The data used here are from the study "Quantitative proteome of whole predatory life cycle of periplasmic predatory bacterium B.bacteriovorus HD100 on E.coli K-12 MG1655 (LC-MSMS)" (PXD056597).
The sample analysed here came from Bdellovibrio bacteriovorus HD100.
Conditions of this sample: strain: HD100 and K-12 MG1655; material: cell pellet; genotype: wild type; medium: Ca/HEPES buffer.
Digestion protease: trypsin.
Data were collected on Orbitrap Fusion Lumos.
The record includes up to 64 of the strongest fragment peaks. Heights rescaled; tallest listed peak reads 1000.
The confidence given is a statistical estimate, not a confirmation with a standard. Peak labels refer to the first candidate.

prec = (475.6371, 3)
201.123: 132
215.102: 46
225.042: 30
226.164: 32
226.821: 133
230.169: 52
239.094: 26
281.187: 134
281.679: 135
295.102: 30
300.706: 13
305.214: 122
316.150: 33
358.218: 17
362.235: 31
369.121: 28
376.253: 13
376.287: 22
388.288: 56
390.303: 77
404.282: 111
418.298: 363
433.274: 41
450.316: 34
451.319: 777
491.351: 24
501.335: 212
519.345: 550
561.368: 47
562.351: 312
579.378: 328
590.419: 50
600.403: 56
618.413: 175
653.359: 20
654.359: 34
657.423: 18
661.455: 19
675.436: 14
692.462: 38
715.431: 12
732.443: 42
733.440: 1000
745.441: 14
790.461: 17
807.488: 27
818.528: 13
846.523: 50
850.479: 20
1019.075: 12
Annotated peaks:
mz,ion
451.319,y1 +K(tmtpro)
226.164,y1^2
579.378,y2 +Q
692.462,y3 +L
807.488,y4 +D
418.298,b1 +(tmtpro)-L
519.345,b2 +T
618.413,b3 +V
733.440,b4 +D
846.523,b5 +L
561.368,y2-H2O
562.351,y2-NH3
281.679,y2-NH3^2
675.436,y3-NH3
790.461,y4-NH3
501.335,b2-H2O
600.403,b3-H2O
715.431,b4-H2O
390.303,a1
491.351,a2
590.419,a3
818.528,a5
201.123,internal TV
215.102,internal VD
316.150,internal TVD
305.214,cleaved tag
Suggested sequence: (tmtpro)-LTVDLQK(tmtpro)
P(correct): 0.98
Elemental formula: C52[13C]14H115N11[15N]4O18
Precursor mass error: -0.1 ppm
Share of listed intensity explained: 83%
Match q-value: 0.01
Protein: Uncharacterized protein (Bd2302, Q6MKT1)
Species: Bdellovibrio bacteriovorus
Measured neutral mass: 1423.889 Da
Residues the ladder does not order: none